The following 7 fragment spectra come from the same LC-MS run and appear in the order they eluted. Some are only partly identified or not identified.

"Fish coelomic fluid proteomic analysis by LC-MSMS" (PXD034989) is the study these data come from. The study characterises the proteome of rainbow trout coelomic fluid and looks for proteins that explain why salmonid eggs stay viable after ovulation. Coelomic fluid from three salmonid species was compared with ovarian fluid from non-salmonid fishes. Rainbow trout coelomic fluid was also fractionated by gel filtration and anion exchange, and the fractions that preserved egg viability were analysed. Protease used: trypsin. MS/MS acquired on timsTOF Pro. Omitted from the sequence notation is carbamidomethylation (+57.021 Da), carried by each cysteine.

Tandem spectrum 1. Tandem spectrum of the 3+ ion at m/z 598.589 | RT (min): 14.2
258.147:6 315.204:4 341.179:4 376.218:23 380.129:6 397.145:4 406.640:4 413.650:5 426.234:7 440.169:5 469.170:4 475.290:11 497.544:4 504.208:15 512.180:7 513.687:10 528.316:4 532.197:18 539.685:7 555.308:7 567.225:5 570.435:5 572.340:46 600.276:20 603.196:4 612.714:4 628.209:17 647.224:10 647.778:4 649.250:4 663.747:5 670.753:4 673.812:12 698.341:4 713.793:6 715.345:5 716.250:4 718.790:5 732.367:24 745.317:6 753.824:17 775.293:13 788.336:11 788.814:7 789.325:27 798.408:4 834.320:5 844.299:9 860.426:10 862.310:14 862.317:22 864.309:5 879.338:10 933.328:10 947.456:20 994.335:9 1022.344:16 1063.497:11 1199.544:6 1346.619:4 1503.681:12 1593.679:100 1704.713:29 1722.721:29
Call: AESCFHDSQCPVTQK
Reliability: confident
Residues the ladder does not order: H6-D7, T13-K15
Fragment ions:
258.147	y2-NH3
376.218	y3
426.234	int PVTQ
475.290	y4
532.197	int SCFH
555.308	y5-NH3
572.340	y5
600.276	y10++
603.196	b10-NH3++
673.812	y11++
715.345	y6-NH3
732.367	y6
745.317	y12-NH3++
753.824	y12++
788.336	y13-H2O++
788.814	y13-NH3++
860.426	y7
947.456	y8
1199.544	y10
1346.619	y11
1593.679	y13
1704.713	y14-H2O
1722.721	y14

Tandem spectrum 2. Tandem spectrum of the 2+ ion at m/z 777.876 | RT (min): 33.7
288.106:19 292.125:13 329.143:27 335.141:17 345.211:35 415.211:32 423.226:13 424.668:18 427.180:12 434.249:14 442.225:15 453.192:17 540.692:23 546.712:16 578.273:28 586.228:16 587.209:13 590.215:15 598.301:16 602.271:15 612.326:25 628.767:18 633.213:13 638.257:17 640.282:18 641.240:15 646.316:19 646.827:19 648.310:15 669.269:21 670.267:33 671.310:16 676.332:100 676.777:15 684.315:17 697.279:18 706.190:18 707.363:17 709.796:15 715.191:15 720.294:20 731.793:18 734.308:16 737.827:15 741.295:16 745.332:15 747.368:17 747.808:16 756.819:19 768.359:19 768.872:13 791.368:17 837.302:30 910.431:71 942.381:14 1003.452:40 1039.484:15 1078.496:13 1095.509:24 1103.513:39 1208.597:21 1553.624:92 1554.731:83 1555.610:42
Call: STGTLGQYAPM(+15.99)SPTK
Reliability: fairly confident
Residues the ladder does not order: S1-T4, G6-Q7, P10-S12, P13-K15
Fragment ions:
329.143	b4-H2O
345.211	y3
442.225	b5-H2O
646.316	y12-H2O++
676.332	y6
747.368	y7
768.872	p-H2O++
910.431	y8
1095.509	y10
1208.597	y11

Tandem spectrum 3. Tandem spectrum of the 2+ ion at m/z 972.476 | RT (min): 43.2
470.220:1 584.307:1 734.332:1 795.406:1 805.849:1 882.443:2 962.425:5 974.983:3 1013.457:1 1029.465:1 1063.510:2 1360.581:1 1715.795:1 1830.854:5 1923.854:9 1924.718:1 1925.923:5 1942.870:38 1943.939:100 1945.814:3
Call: LPSYGSESQLSGPQSGPPR
Reliability: tentative
Fragment ions:
734.332	b7
795.406	y8
882.443	y9
1715.795	y17-H2O
1830.854	y18
1943.939	p

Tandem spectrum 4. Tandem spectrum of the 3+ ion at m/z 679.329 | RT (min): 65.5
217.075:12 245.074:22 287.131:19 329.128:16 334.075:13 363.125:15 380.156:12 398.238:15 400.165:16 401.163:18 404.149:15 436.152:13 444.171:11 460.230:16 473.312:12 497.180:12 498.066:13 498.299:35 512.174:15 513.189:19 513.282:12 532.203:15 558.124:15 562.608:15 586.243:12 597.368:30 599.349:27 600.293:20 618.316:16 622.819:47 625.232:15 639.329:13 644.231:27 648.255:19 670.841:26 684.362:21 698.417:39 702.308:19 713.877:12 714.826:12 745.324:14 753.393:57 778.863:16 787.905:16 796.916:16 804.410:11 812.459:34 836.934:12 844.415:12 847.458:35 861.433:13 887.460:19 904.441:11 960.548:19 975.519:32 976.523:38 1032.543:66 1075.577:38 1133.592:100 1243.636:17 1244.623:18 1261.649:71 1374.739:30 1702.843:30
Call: DEAQSMIQTGYNTVLTHK
Reliability: confident
Residues the ladder does not order: D1-E2, A3-Q4, L15-K18
Fragment ions:
245.074	b2
444.171	b4
498.299	y4
513.189	b5-H2O
597.368	y5
622.819	y11-NH3++
644.231	b6-H2O
698.417	y6
753.393	y13++
787.905	y14-H2O++
796.916	y14++
812.459	y7
887.460	y16-H2O++
975.519	y8
976.523	y8 iso1
1032.543	y9
1133.592	y10
1243.636	y11-H2O
1244.623	y11-NH3
1261.649	y11
1374.739	y12
1702.843	y15-H2O

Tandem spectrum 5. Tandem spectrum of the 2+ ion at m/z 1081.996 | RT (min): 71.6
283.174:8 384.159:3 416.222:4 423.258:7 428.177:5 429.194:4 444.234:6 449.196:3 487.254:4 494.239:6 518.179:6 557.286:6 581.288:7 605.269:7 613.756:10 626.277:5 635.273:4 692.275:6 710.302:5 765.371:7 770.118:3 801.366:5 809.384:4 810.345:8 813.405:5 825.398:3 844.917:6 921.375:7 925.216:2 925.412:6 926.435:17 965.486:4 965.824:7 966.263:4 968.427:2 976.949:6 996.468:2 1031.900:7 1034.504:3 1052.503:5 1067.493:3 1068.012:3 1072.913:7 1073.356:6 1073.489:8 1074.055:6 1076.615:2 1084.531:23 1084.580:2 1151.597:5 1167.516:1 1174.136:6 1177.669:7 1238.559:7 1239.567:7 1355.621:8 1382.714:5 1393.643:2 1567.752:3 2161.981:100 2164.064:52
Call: FYEGTDLVADSGVVTDTSMR
Reliability: fairly confident
Residues the ladder does not order: F1-V8, G12-V13, T15-D16, T17-R20
Fragment ions:
494.239	y4
710.302	y6
809.384	y7
825.398	y16-NH3++
925.412	b8
965.486	y9
996.468	b9
1034.504	y10-H2O
1052.503	y10
1073.489	p-NH3++
1167.516	y11
1238.559	y12
1239.567	y12 iso1

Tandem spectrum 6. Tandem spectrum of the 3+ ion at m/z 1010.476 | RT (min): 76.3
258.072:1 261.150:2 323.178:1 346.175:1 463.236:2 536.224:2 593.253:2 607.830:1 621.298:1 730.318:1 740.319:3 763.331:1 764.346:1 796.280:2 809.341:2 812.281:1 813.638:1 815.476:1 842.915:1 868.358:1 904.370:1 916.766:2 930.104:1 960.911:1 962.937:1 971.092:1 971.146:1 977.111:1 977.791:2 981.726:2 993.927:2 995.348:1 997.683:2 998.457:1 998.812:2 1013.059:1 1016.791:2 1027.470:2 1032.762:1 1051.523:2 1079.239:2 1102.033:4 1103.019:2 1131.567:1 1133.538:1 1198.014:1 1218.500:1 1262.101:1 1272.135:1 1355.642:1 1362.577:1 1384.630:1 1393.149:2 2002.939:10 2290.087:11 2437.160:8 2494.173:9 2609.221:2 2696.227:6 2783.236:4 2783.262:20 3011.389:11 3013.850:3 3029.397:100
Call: VFSSDGFSTVTVQSAGDTHLFDINQDNK
Reliability: fairly confident
Residues the ladder does not order: V1-F2, T9-V10, T11-Q13, S14-K28
Fragment ions:
593.253	b6
740.319	b7
809.341	b8-H2O
1027.470	b10
1102.033	y20++
1355.642	b13
2002.939	y18
2290.087	y21
2437.160	y22
2494.173	y23
2609.221	y24
2696.227	y25
2783.262	y26
3029.397	p

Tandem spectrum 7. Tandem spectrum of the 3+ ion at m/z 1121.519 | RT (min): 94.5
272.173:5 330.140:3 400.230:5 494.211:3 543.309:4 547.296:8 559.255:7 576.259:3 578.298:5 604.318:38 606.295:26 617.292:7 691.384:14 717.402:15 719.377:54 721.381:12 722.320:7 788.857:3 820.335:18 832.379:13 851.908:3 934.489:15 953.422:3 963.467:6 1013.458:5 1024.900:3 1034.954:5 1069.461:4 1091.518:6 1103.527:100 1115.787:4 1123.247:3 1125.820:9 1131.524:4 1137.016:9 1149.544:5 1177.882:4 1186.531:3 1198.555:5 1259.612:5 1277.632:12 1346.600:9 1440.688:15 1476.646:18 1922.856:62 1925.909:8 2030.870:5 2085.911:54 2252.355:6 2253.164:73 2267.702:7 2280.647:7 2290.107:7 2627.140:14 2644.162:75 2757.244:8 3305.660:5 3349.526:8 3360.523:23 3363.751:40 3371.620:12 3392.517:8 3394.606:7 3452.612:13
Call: MVFDLLPM(+15.99)QSVYPYSVEDEPECIGFQPR
Reliability: fairly confident
Residues the ladder does not order: M1-L5, P7-M8, S10-V11, P13-V16, E17-E19, P20-C22, P27-R28
Fragment ions:
272.173	y2
400.230	y3
547.296	y4
559.255	int PM(+15.99)QSV
578.298	a5
604.318	y5
606.295	b5
691.384	a6
717.402	y6
719.377	b6
722.320	int PM(+15.99)QSVY
953.422	y16-NH3++
963.467	b8
1034.954	y17-NH3++
1091.518	b9
1103.527	y9
1259.612	b11-H2O
1277.632	b11
1440.688	b12
1476.646	y12
1922.856	y16
2085.911	y17
2627.140	y22-NH3
2644.162	y22
2757.244	y23